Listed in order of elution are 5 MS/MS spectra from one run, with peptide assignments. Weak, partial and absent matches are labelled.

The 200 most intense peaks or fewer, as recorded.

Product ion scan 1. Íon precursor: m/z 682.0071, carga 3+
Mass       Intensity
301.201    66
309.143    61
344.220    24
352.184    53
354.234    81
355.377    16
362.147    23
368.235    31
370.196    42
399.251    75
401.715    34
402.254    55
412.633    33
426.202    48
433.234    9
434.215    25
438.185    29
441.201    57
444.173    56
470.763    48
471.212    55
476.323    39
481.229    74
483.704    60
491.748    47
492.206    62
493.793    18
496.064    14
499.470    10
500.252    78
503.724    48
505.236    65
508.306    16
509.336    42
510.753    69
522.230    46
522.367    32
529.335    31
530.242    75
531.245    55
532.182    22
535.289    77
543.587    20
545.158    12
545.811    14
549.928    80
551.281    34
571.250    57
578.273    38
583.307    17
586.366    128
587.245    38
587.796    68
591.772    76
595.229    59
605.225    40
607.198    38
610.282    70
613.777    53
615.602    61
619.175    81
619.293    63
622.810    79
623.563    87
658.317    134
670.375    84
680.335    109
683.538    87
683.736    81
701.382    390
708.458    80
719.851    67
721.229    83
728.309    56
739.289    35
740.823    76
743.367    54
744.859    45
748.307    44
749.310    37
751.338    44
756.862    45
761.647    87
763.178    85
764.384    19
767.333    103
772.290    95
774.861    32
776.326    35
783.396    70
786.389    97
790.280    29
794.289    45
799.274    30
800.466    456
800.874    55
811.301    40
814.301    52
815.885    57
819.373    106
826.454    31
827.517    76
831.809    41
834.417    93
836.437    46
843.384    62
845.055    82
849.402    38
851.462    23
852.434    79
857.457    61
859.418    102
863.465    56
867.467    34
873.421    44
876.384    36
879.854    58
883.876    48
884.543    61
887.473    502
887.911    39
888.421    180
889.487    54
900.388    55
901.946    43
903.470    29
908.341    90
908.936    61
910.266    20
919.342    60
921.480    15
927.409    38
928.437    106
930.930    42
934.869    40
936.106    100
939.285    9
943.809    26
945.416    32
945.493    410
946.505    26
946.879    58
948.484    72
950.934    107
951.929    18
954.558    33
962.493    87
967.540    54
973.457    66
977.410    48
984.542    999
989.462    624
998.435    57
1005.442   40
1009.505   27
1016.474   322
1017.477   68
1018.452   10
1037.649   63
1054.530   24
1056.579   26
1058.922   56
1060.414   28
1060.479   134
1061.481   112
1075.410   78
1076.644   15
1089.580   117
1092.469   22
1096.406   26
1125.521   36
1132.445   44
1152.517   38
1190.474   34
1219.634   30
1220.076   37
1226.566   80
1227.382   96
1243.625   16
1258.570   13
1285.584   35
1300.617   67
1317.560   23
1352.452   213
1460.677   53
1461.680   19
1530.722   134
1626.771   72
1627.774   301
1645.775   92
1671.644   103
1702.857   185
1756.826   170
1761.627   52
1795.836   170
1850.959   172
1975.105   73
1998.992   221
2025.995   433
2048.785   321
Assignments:
583.31  internal PSVDIA
586.37  y5
701.38  y6
774.86  y14 2+
800.47  y7
967.54  y9-NH3
984.54  y9
989.46  b9
1060.48  b10
1061.48  b10 isotope
1226.57  b12-H2O
1530.72  y14-H2O
1627.77  y15-H2O
1645.78  y15
1756.83  b17
Matches: {"ILATPPQEDAPSVDIANIR, carrying an aluminium ion in place of three protons (+23.958 Da) at an undetermined site": "tentative"}

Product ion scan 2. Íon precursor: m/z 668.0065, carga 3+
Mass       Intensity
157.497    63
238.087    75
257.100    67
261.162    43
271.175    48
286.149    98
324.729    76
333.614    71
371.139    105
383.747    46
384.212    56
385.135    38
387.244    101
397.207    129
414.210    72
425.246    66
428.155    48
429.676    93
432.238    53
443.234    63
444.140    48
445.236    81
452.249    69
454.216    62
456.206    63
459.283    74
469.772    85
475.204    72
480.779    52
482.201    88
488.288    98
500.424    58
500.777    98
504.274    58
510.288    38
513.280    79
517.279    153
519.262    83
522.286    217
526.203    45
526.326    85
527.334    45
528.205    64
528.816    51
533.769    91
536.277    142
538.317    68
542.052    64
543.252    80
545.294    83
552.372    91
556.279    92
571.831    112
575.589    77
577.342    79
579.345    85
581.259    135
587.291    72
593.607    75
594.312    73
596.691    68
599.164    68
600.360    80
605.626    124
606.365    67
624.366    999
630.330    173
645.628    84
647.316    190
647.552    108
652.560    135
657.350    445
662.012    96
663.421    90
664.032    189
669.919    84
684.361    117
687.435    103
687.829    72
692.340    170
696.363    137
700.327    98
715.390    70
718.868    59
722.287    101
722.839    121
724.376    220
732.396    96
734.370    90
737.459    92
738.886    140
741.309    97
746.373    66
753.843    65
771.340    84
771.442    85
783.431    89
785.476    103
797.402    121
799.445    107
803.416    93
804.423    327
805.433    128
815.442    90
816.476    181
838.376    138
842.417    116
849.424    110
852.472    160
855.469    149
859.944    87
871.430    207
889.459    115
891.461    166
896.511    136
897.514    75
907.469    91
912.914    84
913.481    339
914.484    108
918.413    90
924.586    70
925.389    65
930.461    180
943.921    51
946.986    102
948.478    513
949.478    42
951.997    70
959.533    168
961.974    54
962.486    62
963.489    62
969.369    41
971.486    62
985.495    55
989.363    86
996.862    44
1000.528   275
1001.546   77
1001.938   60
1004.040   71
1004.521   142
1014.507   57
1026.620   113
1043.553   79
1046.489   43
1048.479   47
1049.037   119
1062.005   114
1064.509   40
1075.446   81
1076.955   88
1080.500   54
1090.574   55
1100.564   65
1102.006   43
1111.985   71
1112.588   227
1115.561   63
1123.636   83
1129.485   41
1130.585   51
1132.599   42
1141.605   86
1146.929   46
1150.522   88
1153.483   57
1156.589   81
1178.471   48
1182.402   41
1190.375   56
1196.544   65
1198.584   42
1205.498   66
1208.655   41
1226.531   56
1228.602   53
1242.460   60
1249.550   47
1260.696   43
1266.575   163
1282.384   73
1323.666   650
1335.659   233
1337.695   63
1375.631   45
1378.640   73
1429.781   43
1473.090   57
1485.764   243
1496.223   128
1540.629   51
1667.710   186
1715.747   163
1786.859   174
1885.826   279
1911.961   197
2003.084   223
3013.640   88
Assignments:
397.21  y3
510.29  y4
519.26  b10-NH3 2+
522.29  internal PPVLD
556.28  b11 2+
606.37  b6-H2O
624.37  b6
657.35  y5
662.01  parent-H2O 3+
737.46  b7
803.42  b15 2+
804.42  y6
805.43  y6 isotope
852.47  b8
891.46  y7
930.46  y8-H2O
948.48  y8
949.48  y8 isotope
1046.49  y9-NH3
1150.52  y10
1198.58  b12
1378.64  y12
Matches: {"KTTPPVLDSDGSFFLYSK": "fairly confident"}

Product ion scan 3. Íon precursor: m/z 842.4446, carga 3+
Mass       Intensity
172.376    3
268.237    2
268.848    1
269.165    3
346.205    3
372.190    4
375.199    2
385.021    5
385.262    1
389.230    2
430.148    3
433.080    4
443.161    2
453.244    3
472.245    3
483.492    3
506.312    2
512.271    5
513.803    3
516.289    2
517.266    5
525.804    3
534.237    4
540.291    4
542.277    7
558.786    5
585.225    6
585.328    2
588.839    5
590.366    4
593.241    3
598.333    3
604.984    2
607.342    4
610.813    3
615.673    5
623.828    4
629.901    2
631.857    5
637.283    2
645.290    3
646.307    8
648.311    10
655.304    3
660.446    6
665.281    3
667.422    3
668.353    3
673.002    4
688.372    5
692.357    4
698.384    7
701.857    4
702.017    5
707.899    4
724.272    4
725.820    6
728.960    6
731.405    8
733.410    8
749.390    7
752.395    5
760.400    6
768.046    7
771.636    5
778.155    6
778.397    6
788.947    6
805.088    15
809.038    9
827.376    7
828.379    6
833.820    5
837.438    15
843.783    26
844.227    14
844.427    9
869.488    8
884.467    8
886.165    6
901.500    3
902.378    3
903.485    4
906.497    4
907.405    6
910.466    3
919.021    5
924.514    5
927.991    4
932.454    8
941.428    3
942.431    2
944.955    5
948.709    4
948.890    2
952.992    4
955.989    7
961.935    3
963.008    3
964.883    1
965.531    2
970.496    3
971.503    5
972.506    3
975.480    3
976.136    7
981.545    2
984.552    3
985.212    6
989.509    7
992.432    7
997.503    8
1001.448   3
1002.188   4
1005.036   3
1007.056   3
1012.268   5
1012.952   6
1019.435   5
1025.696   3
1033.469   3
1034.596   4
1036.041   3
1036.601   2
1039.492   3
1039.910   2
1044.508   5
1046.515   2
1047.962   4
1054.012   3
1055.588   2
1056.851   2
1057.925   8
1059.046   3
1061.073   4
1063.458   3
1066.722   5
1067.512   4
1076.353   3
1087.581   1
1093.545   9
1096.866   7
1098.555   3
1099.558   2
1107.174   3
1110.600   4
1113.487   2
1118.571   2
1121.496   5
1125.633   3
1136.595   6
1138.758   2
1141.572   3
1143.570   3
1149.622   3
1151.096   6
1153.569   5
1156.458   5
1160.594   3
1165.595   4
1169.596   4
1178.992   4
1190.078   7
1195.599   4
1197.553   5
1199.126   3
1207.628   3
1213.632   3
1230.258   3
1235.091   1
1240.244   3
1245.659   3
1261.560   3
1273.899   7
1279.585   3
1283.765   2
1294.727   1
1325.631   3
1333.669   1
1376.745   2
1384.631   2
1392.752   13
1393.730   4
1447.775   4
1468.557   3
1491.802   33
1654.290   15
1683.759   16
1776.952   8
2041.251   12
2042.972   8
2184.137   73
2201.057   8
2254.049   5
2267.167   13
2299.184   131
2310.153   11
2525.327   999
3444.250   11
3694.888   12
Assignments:
372.19  y3-NH3
517.27  y4
558.79  y9-NH3 2+
623.83  b11-H2O 2+
646.31  y5
688.37  b12-NH3 2+
731.41  b6
963.01  y16-NH3 2+
971.50  y16 2+
1005.04  b17 2+
1141.57  y19-NH3 2+
1149.62  b10
1392.75  b12
1491.80  b13
1776.95  y15-H2O
2184.14  y18
2299.18  y19
2525.33  parent
Matches: {"LLN(deam)NKFASFIDKVQFLEQQNK": "doubtful", "LLNN(deam)KFASFIDKVQFLEQQNK": "doubtful"}
The doubt is over which residue is modified.

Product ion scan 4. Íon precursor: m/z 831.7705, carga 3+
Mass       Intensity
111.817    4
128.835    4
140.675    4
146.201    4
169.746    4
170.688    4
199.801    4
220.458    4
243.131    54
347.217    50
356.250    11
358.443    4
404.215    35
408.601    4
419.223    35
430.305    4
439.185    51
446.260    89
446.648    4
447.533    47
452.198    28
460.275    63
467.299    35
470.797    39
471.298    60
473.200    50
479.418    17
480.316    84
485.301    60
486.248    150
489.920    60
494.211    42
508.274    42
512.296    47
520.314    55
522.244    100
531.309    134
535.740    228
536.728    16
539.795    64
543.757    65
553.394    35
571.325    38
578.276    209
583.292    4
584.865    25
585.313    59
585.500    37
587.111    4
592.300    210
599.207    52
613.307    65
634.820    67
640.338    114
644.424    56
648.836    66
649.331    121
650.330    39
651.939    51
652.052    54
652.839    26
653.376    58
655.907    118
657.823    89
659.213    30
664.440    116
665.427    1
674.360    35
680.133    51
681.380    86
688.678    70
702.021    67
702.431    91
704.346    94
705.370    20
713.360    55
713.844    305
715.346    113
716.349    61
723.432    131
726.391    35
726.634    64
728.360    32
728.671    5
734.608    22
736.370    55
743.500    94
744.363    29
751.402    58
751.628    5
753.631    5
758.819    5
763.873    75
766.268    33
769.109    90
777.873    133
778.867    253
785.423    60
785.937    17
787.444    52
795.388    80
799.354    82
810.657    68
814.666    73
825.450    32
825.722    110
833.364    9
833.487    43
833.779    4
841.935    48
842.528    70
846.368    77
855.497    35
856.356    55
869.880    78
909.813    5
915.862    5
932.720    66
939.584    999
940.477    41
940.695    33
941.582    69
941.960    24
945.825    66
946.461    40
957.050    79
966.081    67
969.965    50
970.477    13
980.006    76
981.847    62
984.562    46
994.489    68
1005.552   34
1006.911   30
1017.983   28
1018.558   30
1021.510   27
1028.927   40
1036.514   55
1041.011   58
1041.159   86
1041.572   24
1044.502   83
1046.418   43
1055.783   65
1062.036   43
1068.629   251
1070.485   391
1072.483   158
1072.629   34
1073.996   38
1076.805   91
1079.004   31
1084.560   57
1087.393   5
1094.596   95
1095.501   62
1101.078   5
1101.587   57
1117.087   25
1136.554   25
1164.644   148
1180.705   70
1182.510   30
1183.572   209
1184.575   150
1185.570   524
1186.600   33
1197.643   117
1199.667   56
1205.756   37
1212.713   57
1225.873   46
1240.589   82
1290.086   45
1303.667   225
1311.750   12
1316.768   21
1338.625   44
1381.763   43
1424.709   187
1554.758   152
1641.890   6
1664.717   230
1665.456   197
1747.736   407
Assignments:
460.28  y4
480.32  internal PVVLA
531.31  y5
535.74  b9 2+
583.29  b10-H2O 2+
592.30  b10 2+
648.84  b11 2+
681.38  internal PVLLEE
704.35  b12-H2O 2+
713.36  b12 2+
777.87  b13 2+
842.53  y8
856.36  b7-H2O
939.58  y9
1068.63  y10
1070.49  b9
1101.08  b20-NH3 2+
1183.57  b10
1184.58  b10 isotope
1554.76  b13
Matches: {"AW(kyn)RDPDEPVLLEEPVVLALAEK": "doubtful"}

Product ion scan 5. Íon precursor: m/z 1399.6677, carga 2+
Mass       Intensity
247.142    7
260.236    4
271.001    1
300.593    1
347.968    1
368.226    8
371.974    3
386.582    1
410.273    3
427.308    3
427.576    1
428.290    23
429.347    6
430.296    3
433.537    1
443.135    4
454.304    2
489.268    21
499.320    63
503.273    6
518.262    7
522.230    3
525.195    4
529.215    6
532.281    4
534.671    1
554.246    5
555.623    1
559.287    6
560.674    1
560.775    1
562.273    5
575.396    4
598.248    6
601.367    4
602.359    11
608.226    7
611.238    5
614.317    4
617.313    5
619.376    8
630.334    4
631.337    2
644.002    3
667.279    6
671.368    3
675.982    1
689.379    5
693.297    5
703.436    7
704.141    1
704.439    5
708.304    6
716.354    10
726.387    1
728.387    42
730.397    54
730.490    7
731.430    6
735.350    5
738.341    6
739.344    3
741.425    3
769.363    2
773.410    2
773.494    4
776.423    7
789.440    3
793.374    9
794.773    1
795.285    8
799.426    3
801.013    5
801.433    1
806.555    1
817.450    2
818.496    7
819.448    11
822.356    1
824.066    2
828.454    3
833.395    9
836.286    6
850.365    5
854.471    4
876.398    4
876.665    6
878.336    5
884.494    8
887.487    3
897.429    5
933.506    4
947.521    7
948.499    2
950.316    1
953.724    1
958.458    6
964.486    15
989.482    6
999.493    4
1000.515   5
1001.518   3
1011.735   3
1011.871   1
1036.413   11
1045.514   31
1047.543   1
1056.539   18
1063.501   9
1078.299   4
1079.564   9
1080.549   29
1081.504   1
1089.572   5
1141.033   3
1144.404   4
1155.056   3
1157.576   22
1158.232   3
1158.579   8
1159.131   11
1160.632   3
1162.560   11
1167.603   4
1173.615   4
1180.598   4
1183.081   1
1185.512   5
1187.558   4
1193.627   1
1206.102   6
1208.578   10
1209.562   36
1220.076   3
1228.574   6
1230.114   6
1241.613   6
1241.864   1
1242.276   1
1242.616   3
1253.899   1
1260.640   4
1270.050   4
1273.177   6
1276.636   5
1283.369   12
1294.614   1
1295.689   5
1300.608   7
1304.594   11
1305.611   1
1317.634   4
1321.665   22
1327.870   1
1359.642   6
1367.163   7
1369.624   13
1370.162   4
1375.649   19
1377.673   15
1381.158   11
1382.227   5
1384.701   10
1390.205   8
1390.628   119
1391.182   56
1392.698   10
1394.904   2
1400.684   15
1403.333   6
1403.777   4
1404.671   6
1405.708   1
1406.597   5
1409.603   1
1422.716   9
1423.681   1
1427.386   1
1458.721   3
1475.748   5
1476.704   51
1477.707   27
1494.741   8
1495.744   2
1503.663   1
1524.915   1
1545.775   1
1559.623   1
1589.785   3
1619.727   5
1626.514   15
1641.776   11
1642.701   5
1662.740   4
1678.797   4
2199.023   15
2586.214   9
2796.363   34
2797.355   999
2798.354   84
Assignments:
410.27  y4-H2O
428.29  y4
489.27  b4
499.32  y5
602.36  b5
728.39  y7
884.49  y9
999.49  y10
1056.54  y11
1063.50  b9-NH3
1157.58  y12
1158.58  y12 isotope
1209.56  b10
1220.08  y23-H2O 2+
1304.59  y13
1375.65  y14
1391.18  parent-NH3 2+
1405.71  b12-H2O
1423.68  b12
1476.70  y15
1477.71  y15 isotope
1494.74  b13
1495.74  b13 isotope
1589.79  y16
1641.78  b14
2586.21  y24
2798.35  parent
Matches: {"IVEFLQ(deam)SFDEITAM(ox)TGDGVNDAPALK": "leaning", "IVEFLQSFDEITAM(ox)TGDGVNDAPALK via the M+1 peak": "doubtful"}
The extra dalton could be deamidation or an isotope peak.

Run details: Biological source: Homo sapiens. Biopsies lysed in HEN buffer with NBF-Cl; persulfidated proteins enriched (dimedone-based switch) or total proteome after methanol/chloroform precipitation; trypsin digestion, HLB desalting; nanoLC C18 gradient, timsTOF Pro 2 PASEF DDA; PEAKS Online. Conditions of this sample: material: esophageal biopsy. Digest: trypsin. Data acquired on timsTOF Pro 2.